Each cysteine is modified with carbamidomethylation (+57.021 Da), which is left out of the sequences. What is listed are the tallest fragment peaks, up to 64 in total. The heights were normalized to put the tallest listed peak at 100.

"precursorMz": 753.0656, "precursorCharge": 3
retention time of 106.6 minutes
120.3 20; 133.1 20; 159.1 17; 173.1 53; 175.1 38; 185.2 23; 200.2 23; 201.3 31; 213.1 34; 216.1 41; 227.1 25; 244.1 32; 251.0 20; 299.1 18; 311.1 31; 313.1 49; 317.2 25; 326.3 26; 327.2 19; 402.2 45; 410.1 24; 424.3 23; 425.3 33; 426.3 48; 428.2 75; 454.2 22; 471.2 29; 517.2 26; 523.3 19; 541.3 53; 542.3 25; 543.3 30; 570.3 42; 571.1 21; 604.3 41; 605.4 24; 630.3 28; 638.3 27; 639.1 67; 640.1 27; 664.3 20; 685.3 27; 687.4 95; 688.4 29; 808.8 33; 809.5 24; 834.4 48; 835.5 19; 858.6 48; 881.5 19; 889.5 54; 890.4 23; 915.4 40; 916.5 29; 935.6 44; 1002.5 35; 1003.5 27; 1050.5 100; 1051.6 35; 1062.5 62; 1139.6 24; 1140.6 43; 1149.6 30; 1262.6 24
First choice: SIGNVVDPVNLVDTFGLDQVR
Match probability: 99%
Mods: none
Chemical formula: C99H161N27O33
Precursor mass error: -0.0 ppm
Explained intensity: 38%
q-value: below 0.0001
Observed mass: 2256.175 Da
Order taken from the database: S1-I2, G3-V5, P8-V9, Q19-V20
Assigned peaks:
ion	m/z
a2	173.1
y1	175.1
b2	201.3
y3	402.2
b5-17	454.2
b5	471.2
y4	517.2
b6	570.3
b6 isotope	571.1
b12^2+	604.3
y5	630.3
b7	685.3
y6	687.4
y6 isotope	688.4
y7	834.4
y7 isotope	835.5
b9	881.5
y8	935.6
y9	1050.5
y9 isotope	1051.6
y10	1149.6
y11	1262.6

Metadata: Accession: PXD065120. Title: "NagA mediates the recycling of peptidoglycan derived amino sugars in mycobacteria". Biological source: Mycolicibacterium smegmatis. The sample: material: whole cells; medium: Middlebrook 7H9; time: mid-exponential phase (OD600 0.8); genotype: nagA deletion mutant. Proteolysis: trypsin. These spectra were measured on Orbitrap Fusion. Expect fragment mass errors of up to 0.5 m/z.